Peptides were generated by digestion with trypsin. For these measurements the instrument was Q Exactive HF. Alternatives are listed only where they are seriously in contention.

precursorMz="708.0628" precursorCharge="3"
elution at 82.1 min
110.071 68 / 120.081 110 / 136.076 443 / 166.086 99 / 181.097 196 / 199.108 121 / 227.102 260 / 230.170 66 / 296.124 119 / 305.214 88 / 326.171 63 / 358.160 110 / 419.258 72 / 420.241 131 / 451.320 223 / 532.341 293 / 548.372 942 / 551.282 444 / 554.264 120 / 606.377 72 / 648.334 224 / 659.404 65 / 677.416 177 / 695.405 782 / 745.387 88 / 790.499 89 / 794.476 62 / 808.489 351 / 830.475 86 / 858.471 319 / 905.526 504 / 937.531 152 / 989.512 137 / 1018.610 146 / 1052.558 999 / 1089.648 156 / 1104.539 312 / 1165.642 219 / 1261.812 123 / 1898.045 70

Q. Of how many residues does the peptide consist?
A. 12 residues in total.

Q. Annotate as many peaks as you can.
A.
- y1+ +K(tmtpro), 451.320
- y2+ +P, 548.372
- y4+ +VM(ox), 794.476
- b1+ +(tmtpro)-N, 419.258
- b2+ +I, 532.341
- b3+ +Y, 695.405
- b4+ +L, 808.489
- b5+ +E, 937.531
- b6+ +D, 1052.558
- b7+ +I, 1165.642
- LED internal, 358.160
- Y immonium, 136.076
- intact tag, 305.214

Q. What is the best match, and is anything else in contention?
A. (tmtpro)-NIYLEDIYVM(ox)PK(tmtpro)
Chance of being right: 99%

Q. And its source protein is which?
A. Spermidine/spermine N1-acetyltransferase family member 2 (Sat2, A0A0G2K1J8), residues 172 to 183.

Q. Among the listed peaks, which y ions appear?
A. y1, y2 and y4.